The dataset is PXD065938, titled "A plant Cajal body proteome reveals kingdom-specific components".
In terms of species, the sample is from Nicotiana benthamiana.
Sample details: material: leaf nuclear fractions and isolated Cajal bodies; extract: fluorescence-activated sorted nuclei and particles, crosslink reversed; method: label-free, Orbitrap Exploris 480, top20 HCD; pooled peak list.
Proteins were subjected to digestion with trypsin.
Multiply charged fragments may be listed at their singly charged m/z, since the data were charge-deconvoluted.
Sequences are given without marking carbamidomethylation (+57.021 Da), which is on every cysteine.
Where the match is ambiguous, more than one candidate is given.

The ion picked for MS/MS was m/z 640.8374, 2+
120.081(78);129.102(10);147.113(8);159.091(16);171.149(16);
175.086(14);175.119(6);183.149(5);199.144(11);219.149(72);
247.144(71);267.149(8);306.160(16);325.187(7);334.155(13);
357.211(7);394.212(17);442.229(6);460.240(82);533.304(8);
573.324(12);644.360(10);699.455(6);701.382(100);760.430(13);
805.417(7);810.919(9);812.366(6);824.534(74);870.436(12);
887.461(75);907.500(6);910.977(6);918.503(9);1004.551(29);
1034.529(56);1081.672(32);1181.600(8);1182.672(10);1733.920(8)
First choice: VFFWGALPSEK - 99%
Formula: C64H89N13O15 | Calculated monoisotopic mass: 1279.6601 Da | Precursor error: +0.1 ppm | Share of listed intensity explained: 69% | Bond coverage: 8 of 10 | Observed mass: 1279.660 Da
What each peak is:
120.081(78) "imm. F";129.102(10) "y1-18";147.113(8) "y1";159.091(16) "imm. W";171.149(16) "unassigned";
175.086(14) "unassigned";175.119(6) "unassigned";183.149(5) "unassigned";199.144(11) "unassigned";219.149(72) "a2";
247.144(71) "b2";267.149(8) "unassigned";306.160(16) "internal FW-28";325.187(7) "unassigned";334.155(13) "internal FW";
357.211(7) "unassigned";394.212(17) "b3";442.229(6) "y4-18";460.240(82) "y4";533.304(8) "unassigned";
573.324(12) "y5";644.360(10) "y6";699.455(6) "unassigned";701.382(100) "y7";760.430(13) "unassigned";
805.417(7) "unassigned";810.919(9) "unassigned";812.366(6) "unassigned";824.534(74) "unassigned";870.436(12) "y8-17";
887.461(75) "y8";907.500(6) "unassigned";910.977(6) "unassigned";918.503(9) "unassigned";1004.551(29) "unassigned";
1034.529(56) "y9";1081.672(32) "unassigned";1181.600(8) "y10";1182.672(10) "unassigned";1733.920(8) "unassigned"